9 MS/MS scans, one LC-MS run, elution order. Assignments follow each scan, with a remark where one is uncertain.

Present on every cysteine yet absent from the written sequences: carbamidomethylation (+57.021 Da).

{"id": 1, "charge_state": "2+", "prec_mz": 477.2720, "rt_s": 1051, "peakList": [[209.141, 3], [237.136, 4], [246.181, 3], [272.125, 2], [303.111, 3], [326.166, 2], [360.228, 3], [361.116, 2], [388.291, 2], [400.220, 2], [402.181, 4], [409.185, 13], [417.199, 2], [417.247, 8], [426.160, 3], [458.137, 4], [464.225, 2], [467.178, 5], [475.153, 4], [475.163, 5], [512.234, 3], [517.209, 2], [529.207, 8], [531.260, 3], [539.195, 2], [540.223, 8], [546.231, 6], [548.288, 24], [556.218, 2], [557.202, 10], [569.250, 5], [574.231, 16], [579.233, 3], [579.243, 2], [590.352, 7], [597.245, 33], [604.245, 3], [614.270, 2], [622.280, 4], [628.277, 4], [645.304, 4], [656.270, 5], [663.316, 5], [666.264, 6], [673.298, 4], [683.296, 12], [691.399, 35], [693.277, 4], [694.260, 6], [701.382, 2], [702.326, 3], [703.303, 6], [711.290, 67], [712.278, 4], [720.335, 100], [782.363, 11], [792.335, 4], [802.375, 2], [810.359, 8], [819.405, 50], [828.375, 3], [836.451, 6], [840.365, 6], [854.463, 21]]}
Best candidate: VYTSDIKK (90%)
Formula: C43H72N10O14 | Matched intensity: 12% | Order not shown by the fragments: S4-D5, I6-K8
Identified fragments: y(3) = 388.291, y(5) = 590.352, y(6) = 691.399, y(7)-18 = 836.451, y(7) = 854.463

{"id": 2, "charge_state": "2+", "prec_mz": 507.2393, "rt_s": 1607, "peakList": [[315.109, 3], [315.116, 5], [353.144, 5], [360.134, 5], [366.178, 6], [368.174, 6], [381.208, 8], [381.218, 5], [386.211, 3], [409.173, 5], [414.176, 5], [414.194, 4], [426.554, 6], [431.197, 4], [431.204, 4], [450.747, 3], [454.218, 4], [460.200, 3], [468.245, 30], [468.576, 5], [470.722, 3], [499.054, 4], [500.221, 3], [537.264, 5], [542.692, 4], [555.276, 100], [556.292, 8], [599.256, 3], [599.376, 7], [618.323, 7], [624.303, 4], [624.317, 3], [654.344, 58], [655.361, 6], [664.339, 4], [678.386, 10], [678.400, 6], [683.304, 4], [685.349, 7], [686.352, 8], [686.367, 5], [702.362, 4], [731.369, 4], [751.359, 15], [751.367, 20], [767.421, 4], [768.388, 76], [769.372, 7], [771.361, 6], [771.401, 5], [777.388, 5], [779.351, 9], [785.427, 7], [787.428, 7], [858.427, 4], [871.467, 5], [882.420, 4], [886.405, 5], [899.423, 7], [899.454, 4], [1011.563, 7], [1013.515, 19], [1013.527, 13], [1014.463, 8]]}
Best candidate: GGMNVSSFSK (99%)
Formula: C42H68N12O15S | Matched intensity: 48% | Taxon: Chryseobacterium nematophagum | Order not shown by the fragments: S7-K10
Identified fragments: b(4) = 360.134, int. SSFS = 409.173, y(4) = 468.245, y(5)-18 = 537.264, y(5) = 555.276, y(6) = 654.344, y(7)-17 = 751.359, y(7) = 768.388, y(8) = 899.423

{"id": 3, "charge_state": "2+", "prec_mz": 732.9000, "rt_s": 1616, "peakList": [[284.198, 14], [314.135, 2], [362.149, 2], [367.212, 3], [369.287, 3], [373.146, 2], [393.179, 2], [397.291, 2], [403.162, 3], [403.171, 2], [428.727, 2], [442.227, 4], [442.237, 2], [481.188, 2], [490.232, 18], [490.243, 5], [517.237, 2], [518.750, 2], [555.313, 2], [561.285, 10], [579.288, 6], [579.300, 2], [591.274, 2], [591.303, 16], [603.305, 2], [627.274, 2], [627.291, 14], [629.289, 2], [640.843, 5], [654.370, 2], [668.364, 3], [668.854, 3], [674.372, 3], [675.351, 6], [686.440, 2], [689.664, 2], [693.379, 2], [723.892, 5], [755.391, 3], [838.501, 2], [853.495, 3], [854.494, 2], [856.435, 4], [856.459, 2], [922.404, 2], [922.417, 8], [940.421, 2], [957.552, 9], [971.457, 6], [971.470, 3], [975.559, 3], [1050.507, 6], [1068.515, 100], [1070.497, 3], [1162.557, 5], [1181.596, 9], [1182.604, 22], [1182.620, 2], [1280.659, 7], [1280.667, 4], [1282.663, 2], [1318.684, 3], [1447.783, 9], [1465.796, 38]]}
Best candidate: LAVLPDTKHPMDK (99%)
Formula: C65H109N17O19S | Matched intensity: 57% | Order not shown by the fragments: L1-A2, M11-D12
Identified fragments: b(3) = 284.198, int. PDT = 314.135, y(3) = 393.179, y(7)(2+) = 428.727, int. PDTK = 442.227, int. HPMD = 481.188, y(4) = 490.232, int. PDTKH = 579.288, y(10)(2+) = 591.303, y(5) = 627.291, y(11)(2+) = 640.843, prec-18(2+) = 723.892, y(6) = 755.391, b(8) = 838.501, y(7) = 856.435, b(9)-18 = 957.552, y(8) = 971.457, b(9) = 975.559, y(9)-18 = 1050.507, y(9) = 1068.515, y(10) = 1181.596, y(11) = 1280.667, b(12) = 1318.684

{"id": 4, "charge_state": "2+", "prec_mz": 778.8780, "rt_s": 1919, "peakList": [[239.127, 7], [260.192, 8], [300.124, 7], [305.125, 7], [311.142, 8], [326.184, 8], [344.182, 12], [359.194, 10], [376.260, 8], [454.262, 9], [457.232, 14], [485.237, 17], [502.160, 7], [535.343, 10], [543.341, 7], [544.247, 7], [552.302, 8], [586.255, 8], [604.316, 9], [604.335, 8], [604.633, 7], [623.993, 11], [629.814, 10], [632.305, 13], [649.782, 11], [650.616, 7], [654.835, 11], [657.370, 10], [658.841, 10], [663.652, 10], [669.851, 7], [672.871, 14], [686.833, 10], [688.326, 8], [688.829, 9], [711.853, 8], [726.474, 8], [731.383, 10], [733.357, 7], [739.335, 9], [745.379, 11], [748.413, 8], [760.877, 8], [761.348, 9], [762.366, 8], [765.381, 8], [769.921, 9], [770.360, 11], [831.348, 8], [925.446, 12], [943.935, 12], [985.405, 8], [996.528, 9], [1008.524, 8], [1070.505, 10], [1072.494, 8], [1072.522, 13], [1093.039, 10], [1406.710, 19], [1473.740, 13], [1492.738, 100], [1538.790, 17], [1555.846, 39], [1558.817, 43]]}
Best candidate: SPDGKFEM[+15.9949]NFQLK (90%)
Formula: C69H105N17O22S | Matched intensity: 14% | Order not shown by the fragments: S1-P2, G4-K5, M8-K13
Identified fragments: b(3) = 300.124, b(5) = 485.237, b(6) = 632.305, y(11)-64(2+) = 654.835, y(11)(2+) = 686.833, a(7) = 733.357, b(7) = 761.348, prec-17(2+) = 770.360, y(7) = 925.446, y(8) = 1072.522

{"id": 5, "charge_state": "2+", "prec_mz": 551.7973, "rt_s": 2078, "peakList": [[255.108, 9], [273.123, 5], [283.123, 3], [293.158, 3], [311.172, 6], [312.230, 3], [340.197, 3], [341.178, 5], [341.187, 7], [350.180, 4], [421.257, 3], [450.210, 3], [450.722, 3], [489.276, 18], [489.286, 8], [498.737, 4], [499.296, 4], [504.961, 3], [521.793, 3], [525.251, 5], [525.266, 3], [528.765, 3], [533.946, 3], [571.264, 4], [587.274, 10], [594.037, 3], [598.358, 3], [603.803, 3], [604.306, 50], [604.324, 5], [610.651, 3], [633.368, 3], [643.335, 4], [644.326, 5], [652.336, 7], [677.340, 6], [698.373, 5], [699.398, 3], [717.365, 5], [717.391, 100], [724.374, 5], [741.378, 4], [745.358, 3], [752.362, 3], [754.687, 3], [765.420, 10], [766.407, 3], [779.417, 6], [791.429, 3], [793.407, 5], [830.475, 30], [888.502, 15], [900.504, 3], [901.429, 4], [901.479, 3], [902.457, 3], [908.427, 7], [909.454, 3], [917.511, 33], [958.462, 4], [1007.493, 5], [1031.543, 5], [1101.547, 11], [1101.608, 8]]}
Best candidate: ANSILDNISR (99%)
Formula: C45H79N15O17 | Matched intensity: 52% | Taxon: Chryseobacterium nematophagum | Order not shown by the fragments: N7-R10
Identified fragments: b(3)-18 = 255.108, b(3) = 273.123, y(4) = 489.276, b(5) = 499.296, y(5)-17 = 587.274, y(5) = 604.306, y(6) = 717.391, y(7) = 830.475, y(8) = 917.511, y(9) = 1031.543

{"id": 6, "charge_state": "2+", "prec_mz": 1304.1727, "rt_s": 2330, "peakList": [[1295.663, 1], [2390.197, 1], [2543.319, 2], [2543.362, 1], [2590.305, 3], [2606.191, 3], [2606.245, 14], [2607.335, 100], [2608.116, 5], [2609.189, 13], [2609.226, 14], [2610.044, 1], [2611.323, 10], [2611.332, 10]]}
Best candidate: LKSVVLGQPNSM[+15.9949]GSVPTLAESYDAK (60%); else none of these (40%)
Identified fragments: prec-17(2+) = 1295.663, b(23) = 2390.197, prec = 2607.335

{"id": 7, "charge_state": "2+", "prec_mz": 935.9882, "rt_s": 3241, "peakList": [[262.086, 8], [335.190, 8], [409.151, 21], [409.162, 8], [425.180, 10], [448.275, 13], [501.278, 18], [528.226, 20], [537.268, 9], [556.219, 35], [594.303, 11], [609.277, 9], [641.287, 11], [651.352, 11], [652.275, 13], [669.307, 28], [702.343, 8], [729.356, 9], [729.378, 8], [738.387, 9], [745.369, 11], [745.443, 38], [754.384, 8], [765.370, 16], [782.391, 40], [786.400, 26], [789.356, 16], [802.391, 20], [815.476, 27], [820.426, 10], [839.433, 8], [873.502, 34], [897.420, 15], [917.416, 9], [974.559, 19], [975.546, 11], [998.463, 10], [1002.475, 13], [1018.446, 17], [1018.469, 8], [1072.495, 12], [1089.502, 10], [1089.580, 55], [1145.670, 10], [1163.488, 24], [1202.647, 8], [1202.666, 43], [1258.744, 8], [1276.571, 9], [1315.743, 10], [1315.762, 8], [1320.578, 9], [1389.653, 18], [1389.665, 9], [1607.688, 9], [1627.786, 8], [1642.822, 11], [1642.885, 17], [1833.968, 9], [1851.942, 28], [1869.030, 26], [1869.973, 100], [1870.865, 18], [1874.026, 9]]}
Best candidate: MYNFLLDTGAPTVISTK (99%)
Formula: C85H135N19O26S | Matched intensity: 39% | Taxon: Chryseobacterium nematophagum | Order not shown by the fragments: M1-N3, G9-A10, P11-V13, S15-K17
Identified fragments: y(3) = 335.190, b(3) = 409.151, int. YNF = 425.180, y(4) = 448.275, a(4) = 528.226, b(4) = 556.219, b(5)-17 = 652.275, b(5) = 669.307, y(7) = 745.443, b(6)-17 = 765.370, b(6) = 782.391, y(9) = 873.502, b(7) = 897.420, y(10) = 974.559, b(8) = 998.463, y(11) = 1089.580, y(12) = 1202.666, y(13) = 1315.743

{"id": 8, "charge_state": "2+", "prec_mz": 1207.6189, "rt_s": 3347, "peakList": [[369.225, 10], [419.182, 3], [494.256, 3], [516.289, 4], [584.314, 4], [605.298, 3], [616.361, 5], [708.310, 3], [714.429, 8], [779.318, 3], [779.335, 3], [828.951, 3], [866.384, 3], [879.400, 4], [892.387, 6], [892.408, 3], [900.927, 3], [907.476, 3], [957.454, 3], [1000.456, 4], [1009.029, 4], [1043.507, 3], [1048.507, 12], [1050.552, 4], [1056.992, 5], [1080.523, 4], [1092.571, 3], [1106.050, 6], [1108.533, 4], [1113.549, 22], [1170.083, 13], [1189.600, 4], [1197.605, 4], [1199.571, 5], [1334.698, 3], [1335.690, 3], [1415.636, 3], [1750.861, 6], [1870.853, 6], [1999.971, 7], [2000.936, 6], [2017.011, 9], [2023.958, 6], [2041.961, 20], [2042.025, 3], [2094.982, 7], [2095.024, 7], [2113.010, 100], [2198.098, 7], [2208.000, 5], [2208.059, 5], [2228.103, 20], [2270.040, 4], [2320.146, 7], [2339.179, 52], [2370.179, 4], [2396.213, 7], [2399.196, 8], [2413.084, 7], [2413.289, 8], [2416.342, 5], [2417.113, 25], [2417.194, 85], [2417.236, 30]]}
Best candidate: LEIAEGADHTALLSAEEYQAIIG (90%)
Formula: C106H168N26O38 | Matched intensity: 41% | Taxon: Chryseobacterium nematophagum | Order not shown by the fragments: L1-A11, S14-E17
Identified fragments: b(18)(2+) = 957.454, b(20)-17(2+) = 1048.507, b(20)(2+) = 1056.992, y(10) = 1080.523, b(11) = 1108.533, b(21)(2+) = 1113.549, b(22)(2+) = 1170.083, b(13) = 1334.698, b(13) isotope = 1335.690, b(17) = 1750.861, b(19)-18 = 2023.958, b(19) = 2041.961, b(20)-18 = 2094.982, b(20) = 2113.010, b(21)-18 = 2208.059, b(22) = 2339.179

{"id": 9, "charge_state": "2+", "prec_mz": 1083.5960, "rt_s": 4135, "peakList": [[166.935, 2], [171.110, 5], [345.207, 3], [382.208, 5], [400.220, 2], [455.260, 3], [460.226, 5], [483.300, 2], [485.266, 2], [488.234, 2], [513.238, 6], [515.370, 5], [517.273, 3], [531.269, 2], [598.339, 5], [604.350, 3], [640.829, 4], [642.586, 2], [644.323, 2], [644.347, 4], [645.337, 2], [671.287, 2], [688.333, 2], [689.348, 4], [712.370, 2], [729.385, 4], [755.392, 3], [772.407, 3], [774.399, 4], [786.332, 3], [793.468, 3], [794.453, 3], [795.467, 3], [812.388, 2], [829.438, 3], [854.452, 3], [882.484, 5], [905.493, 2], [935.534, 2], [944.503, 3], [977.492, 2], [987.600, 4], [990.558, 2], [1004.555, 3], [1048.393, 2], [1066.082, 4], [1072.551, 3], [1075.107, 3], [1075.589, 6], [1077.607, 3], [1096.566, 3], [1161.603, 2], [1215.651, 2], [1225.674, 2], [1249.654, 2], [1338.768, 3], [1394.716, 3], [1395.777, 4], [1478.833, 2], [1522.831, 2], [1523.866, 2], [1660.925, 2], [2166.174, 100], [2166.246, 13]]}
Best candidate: GTLMGAIQGIFAAQYEVLRK (90%)
Formula: C98H160N26O27S | Matched intensity: 48% | Taxon: Chryseobacterium nematophagum | Order not shown by the fragments: G1-T2, L3-M4, I10-F11, Q14-E16, V17-K20
Identified fragments: b(5) = 460.226, y(4) = 515.370, b(6) = 531.269, b(7) = 644.347, b(8) = 772.407, b(9)-17 = 812.388, b(9) = 829.438, y(16)(2+) = 882.484, y(7) = 935.534, y(18)(2+) = 1004.555, b(11)-17 = 1072.551, y(9) = 1077.607, y(13) = 1522.831, prec = 2166.174

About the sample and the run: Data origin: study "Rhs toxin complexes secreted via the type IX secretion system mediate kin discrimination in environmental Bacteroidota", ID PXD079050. The sample derives from Chryseobacterium nematophagum. Digestion was done with trypsin. Spectra from timsTOF HT.